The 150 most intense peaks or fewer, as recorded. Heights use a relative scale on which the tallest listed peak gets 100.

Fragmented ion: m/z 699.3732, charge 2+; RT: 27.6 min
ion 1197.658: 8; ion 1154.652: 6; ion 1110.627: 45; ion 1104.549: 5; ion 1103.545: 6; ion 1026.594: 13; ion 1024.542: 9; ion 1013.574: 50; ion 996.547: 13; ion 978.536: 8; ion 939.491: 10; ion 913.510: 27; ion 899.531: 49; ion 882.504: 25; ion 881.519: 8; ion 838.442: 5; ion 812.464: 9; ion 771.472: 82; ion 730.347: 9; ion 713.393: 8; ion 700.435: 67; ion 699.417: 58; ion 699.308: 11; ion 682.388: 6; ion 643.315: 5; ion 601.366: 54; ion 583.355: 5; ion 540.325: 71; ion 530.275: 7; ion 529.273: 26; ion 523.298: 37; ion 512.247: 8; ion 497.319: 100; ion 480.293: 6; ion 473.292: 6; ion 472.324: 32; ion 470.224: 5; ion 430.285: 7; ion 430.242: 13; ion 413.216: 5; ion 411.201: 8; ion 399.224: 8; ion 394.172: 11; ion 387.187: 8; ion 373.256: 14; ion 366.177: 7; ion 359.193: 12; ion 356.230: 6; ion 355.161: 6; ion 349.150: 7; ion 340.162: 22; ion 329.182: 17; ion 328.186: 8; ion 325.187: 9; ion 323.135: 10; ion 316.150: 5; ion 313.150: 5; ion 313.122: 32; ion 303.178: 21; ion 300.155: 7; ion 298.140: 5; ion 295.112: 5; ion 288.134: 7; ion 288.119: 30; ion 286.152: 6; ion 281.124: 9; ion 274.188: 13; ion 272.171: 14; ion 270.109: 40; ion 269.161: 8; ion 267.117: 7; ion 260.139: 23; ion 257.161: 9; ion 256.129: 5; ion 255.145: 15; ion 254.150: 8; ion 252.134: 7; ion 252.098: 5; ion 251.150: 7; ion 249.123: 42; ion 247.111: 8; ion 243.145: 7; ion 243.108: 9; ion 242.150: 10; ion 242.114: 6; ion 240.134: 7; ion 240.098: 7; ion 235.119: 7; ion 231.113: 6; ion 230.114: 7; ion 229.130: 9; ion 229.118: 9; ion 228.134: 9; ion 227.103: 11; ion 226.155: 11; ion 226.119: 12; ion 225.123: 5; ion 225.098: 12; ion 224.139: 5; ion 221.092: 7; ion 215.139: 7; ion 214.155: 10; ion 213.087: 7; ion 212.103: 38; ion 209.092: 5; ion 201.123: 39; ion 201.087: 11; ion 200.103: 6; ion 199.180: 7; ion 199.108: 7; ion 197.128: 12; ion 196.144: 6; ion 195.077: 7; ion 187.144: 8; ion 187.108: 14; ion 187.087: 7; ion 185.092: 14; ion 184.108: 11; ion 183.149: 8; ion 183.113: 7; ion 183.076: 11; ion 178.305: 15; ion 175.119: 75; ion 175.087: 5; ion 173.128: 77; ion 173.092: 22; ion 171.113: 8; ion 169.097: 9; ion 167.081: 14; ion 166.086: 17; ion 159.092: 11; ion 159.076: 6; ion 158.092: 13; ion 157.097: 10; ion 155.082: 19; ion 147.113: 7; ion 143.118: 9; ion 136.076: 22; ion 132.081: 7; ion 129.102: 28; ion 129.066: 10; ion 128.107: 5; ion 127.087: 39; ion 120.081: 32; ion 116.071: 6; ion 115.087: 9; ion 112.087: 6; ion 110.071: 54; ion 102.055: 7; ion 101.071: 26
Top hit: EASPNQAVEVVVR, 99%
PTMs: none
Chemical formula: C59H100N18O21
Intensity explained: 30%
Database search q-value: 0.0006
From protein: VWFD domain-containing protein (O3P69_005901, A0AAW0U7J7)
Position in protein: 1006-1018
Protein's organism: Scylla paramamosain
Precursor neutral mass: 1396.732 Da
Fragment assignments:
ion	m/z
y1	175.119
y2	274.188
y3	373.256
y4	472.324
y5	601.366
y7	771.472
y8	899.531
y9	1013.574
y10	1110.627
y11	1197.658
b2	201.087
b3	288.119
y1-NH3	158.092
y2-NH3	257.161
y3-NH3	356.230
y5-H2O	583.355
y8-H2O	881.519
y8-NH3	882.504
y9-NH3	996.547
b2-H2O	183.076
b3-H2O	270.109
a1	102.055
a2	173.092
int ASP	256.129
int AVE	300.155
int VEV	328.186
int PNQ	340.162
int AVEV	399.224
int PNQA	411.201
int NQAV	413.216
immonium Q	101.071
immonium R-NH3	112.087

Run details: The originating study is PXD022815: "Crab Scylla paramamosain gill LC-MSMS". Sample source (organism): Scylla paramamosain. Digest: trypsin. The mass spectrometer used was Orbitrap Fusion Lumos, with HCD as the fragmentation method.